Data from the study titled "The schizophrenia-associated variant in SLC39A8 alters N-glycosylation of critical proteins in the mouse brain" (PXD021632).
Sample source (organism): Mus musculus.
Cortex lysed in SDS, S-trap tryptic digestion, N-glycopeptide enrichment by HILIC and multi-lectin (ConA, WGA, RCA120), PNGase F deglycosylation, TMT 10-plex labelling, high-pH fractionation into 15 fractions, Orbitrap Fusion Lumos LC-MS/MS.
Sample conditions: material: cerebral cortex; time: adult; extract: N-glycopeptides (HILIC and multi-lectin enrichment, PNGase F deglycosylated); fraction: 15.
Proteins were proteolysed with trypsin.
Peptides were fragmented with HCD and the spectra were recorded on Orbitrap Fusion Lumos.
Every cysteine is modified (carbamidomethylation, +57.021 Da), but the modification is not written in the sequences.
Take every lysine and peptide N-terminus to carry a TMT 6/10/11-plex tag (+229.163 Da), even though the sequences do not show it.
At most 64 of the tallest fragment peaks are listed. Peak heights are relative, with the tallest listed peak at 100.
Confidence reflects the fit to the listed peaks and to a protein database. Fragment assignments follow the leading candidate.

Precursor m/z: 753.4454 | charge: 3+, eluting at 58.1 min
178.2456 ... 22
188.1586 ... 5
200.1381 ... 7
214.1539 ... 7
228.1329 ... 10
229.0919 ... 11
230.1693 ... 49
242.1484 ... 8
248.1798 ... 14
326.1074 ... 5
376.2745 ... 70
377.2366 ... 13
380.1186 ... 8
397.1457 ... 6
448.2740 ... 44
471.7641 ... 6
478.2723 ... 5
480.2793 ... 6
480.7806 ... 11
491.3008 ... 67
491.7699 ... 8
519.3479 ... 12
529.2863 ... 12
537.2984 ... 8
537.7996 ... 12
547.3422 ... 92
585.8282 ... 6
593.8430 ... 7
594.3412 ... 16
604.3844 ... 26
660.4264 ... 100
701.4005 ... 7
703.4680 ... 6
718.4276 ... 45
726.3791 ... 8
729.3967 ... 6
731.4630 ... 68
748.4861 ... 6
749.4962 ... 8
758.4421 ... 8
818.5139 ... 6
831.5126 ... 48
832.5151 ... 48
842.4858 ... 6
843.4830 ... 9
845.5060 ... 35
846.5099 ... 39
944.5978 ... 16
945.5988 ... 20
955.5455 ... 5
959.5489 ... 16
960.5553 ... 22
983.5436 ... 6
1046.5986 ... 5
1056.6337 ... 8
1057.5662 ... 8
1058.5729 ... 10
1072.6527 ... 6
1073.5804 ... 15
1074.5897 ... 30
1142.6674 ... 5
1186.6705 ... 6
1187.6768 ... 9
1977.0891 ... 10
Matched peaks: 376.2745 [y1 +K]; 491.3008 [y2 +N(+0.98)]; 604.3844 [y3 +I]; 718.4276 [y4 +N]; 831.5126 [y5 +L]; 944.5978 [y6 +I]; 1072.6527 [y7 +Q]; 377.2366 [b1 +F]; 448.2740 [b2 +A]; 547.3422 [b3 +V]; 660.4264 [b4 +L]; 731.4630 [b5 +A]; 845.5060 [b6 +N]; 959.5489 [b7 +N]; 1073.5804 [b8 +N]; 1186.6705 [b9 +L]; 701.4005 [y4-NH3]; 519.3479 [a3]; 703.4680 [a5]; 200.1381 [int NL-CO]; 214.1539 [int LQ-CO]; 228.1329 [int NL]; 229.0919 [int NN]; 242.1484 [int LQ]; 230.1693 [whole tag]; 832.5151 [y5 M+1]
Peptide call: FAVLANNNLQILNIN(+0.98)K
Confidence in the match: almost certain, 99%
Alternatives: none
PTMs: deamidation on N15 | Chemical formula: C97[13C]8H174N24[15N]2O28 | Explained intensity: 68% | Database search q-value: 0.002 | From protein: Neural cell adhesion molecule 2 (Ncam2, O35136) | Location: 163-178 | Organism: Mus musculus